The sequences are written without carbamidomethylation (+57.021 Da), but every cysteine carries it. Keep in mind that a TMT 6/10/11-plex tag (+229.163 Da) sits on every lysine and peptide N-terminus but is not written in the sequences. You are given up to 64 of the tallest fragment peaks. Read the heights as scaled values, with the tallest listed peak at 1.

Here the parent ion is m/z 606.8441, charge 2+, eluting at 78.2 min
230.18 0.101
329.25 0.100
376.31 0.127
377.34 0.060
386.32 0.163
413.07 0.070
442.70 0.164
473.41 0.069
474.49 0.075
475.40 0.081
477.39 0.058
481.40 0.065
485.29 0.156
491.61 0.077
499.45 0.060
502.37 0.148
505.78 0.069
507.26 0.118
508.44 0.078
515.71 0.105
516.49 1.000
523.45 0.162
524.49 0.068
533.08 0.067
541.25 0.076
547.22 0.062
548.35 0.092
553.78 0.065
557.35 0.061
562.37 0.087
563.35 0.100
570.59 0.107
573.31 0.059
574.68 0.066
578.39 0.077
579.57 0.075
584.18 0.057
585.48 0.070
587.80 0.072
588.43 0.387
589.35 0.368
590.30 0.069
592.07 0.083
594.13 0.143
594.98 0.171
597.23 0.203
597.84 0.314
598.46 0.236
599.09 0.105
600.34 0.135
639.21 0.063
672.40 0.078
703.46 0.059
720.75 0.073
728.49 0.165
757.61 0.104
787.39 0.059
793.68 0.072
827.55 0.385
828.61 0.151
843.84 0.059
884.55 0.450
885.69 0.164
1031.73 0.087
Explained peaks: 329.25 y2; 386.32 y3; 485.29 y4; 597.84 p-H2O^2; 728.49 b5; 827.55 b6; 828.61 b6 13C; 884.55 b7; 885.69 b7 13C; 1031.73 b8
Likeliest peptide: LNLGTVGFY [0.98]
Mods: only the fixed ones; Error: -1.4 ppm; Matched intensity: 25%; Bond coverage: 4 of 8; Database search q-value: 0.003; Protein match: Puromycin-sensitive aminopeptidase (NPEPPS, P55786); Species: Homo sapiens; Precursor neutral mass: 1211.674 Da; Residues the ladder does not order: L1-T5

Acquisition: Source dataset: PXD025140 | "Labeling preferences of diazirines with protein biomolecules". Sample origin: Homo sapiens. The study evaluates how alkyl and aryl diazirine photoaffinity probes label amino acids, single proteins and the whole cell proteome. Neuroblastoma cells were treated with a panel of diazirine probes, irradiated, and labelled proteins were click-tagged with biotin, enriched and quantified by TMT multiplexing. Sample conditions: strain: SK-N-SH; material: cells; extract: streptavidin enrichment of probe-labelled proteins, tryptic peptides; fraction: fraction 4. Protein cleavage by trypsin. Instrument: Orbitrap Fusion (fragmentation by CID). MS2 resolution: low (0.5 m/z tolerance).